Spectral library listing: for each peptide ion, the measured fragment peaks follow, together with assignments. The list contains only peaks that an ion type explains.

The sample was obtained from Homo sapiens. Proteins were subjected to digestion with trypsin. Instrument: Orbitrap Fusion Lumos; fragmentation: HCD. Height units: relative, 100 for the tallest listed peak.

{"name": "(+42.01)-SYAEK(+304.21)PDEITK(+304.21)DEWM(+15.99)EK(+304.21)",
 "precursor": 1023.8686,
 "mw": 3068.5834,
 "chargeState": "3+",
 "mass": [136.076, 275.102, 305.214, 364.150, 451.320, 562.352, 580.363, 663.400, 727.399, 849.478, 897.500, 913.479, 925.495, 935.017, 957.029, 967.016, 978.522, 1002.536, 1014.543, 1017.864, 1041.057, 1042.521, 1073.055, 1079.064, 1093.549, 1137.574, 1157.545, 1172.104, 1266.620, 1351.709, 1379.705],
 "ab": [18, 8, 16, 11, 24, 6, 12, 14, 9, 11, 14, 8, 64, 8, 8, 4, 14, 100, 20, 8, 23, 6, 15, 11, 8, 17, 6, 6, 9, 4, 5],
 "annotation": ["imm. Y", "b(2)-H2O", "cleaved tag", "b(3)", "y(1)", "y(2)-H2O", "y(2)", "y(3)-CH4SO", "y(3)", "y(4)-CH4SO", "a(5)", "y(4)", "b(5)", "y(10)-CH4SO²⁺", "b(11)²⁺", "y(10)²⁺", "y(5)-CH4SO", "precursor-CH4SO³⁺", "b(12)²⁺", "precursor-H2O³⁺", "y(12)-CH4SO²⁺", "y(5)", "y(12)²⁺", "b(13)²⁺", "y(6)-CH4SO", "b(7)", "y(6)", "b(14)²⁺", "b(8)", "a(9)", "b(9)"]}
Reliability: high, 99%

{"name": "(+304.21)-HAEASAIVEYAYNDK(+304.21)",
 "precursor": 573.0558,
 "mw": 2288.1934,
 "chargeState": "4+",
 "mass": [136.076, 201.123, 207.113, 229.118, 235.108, 278.114, 305.215, 321.681, 342.202, 357.199, 391.710, 393.140, 400.715, 427.228, 436.234, 442.274, 451.321, 483.770, 492.776, 513.311, 542.310, 566.347, 606.831, 642.354, 663.364, 680.390, 713.390, 800.423, 826.427, 843.454, 853.448, 871.459, 897.465, 914.490, 984.543, 1083.611, 1212.652],
 "ab": [100, 2, 8, 5, 2, 3, 8, 8, 2, 18, 29, 2, 25, 87, 79, 5, 31, 2, 62, 2, 26, 29, 24, 4, 13, 32, 3, 3, 7, 12, 4, 18, 2, 2, 11, 3, 4],
 "annotation": ["imm. Y", "internal-VE-CO", "internal-YA-CO", "internal-VE", "internal-YA", "internal-YN", "cleaved tag", "b(3)²⁺", "internal-IVE", "b(4)²⁺", "b(5)-H2O²⁺", "internal-YND", "b(5)²⁺", "b(6)-H2O²⁺", "b(6)²⁺", "b(1)", "y(1)", "b(7)-H2O²⁺", "b(7)²⁺", "b(2)", "b(8)²⁺", "y(2)", "b(9)²⁺", "b(3)", "y(3)-NH3", "y(3)", "b(4)", "b(5)", "y(4)-NH3", "y(4)", "b(6)-H2O", "b(6)", "y(5)-NH3", "y(5)", "b(7)", "b(8)", "b(9)"]}
Reliability: high, 99%

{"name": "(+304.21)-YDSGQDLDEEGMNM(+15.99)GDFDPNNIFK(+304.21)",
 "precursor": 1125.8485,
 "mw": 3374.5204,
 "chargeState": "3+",
 "mass": [120.081, 205.064, 212.103, 262.085, 305.214, 320.091, 326.146, 327.130, 434.134, 439.230, 440.283, 441.173, 451.320, 468.278, 518.809, 583.305, 598.389, 670.337, 711.473, 727.359, 825.516, 827.422, 855.417, 939.559, 952.432, 970.445, 1019.587, 1036.612, 1055.535, 1083.528, 1134.614, 1151.639, 1180.543, 1198.556, 1298.709, 1299.605, 1327.599, 1438.632, 1456.642, 1470.754, 1513.664, 1644.704],
 "ab": [2, 2, 10, 6, 6, 4, 18, 3, 8, 10, 4, 3, 45, 15, 7, 23, 100, 11, 19, 8, 16, 4, 19, 6, 3, 42, 11, 64, 3, 24, 3, 12, 3, 33, 5, 3, 16, 3, 16, 4, 11, 5],
 "annotation": ["imm. F", "internal-M(+15.99)G", "internal-PN", "internal-NM(+15.99)", "cleaved tag", "internal-M(+15.99)GD", "internal-PNN", "internal-DPN", "internal-NM(+15.99)GD", "internal-PNNI", "a(1)", "internal-DPNN", "y(1)", "b(1)", "y(6)²⁺", "b(2)", "y(2)", "b(3)", "y(3)", "b(4)", "y(4)", "a(5)", "b(5)", "y(5)", "b(6)-H2O", "b(6)", "y(6)-NH3", "y(6)", "a(7)", "b(7)", "y(7)-NH3", "y(7)", "b(8)-H2O", "b(8)", "y(8)", "a(9)", "b(9)", "b(10)-H2O", "b(10)", "y(10)", "b(11)", "b(12)"]}
Reliability: fairly high, 90%
Alternative assignments: (+304.21)-YDSGQDLDEEGM(+15.99)NMGDFDPNNIFK(+304.21) (very low, 5%)

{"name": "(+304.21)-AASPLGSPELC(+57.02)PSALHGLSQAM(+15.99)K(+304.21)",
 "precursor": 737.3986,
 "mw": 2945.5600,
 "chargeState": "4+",
 "mass": [110.072, 199.108, 227.103, 268.166, 274.122, 305.214, 340.187, 348.257, 376.252, 447.289, 451.321, 500.217, 506.272, 516.311, 534.321, 534.356, 563.296, 564.329, 596.328, 598.356, 605.394, 669.394, 687.026, 716.464, 744.458, 748.431, 771.425, 780.431, 801.479, 820.485, 828.447, 851.441, 860.445, 860.516, 870.500, 884.484, 888.511, 916.988, 949.508, 981.506, 990.590, 997.567, 998.037, 1030.034, 1054.588, 1114.605, 1127.650, 1191.645],
 "ab": [9, 20, 41, 7, 7, 12, 18, 6, 10, 24, 29, 11, 7, 53, 100, 10, 8, 9, 20, 9, 7, 8, 8, 7, 33, 31, 8, 63, 26, 10, 10, 6, 19, 14, 18, 14, 68, 19, 6, 10, 16, 6, 14, 19, 21, 9, 9, 10],
 "annotation": ["imm. H", "internal-PE-CO", "internal-PE", "internal-PLG", "internal-LC(+57.02)", "cleaved tag", "internal-PEL", "a(1)", "b(1)", "b(2)", "y(1)", "internal-PELC(+57.02)", "internal-PSALH", "b(3)-H2O", "b(3)", "y(2)-CH4SO", "internal-PSALHG", "y(8)-CH4SO²⁺", "y(8)²⁺", "y(2)", "y(3)-CH4SO", "y(3)", "y(16)³⁺", "a(5)", "b(5)", "y(12)-CH4SO²⁺", "y(12)-H2O²⁺", "y(12)²⁺", "b(6)", "y(5)-CH4SO", "y(13)-CH4SO²⁺", "y(13)-H2O²⁺", "y(13)²⁺", "a(7)", "b(7)-H2O", "y(5)", "b(7)", "y(14)²⁺", "y(15)-CH4SO²⁺", "y(15)²⁺", "y(7)-CH4SO", "y(6)", "y(16)-CH4SO²⁺", "y(16)²⁺", "y(7)", "b(9)", "y(8)-CH4SO", "y(8)"]}
Reliability: high, 99%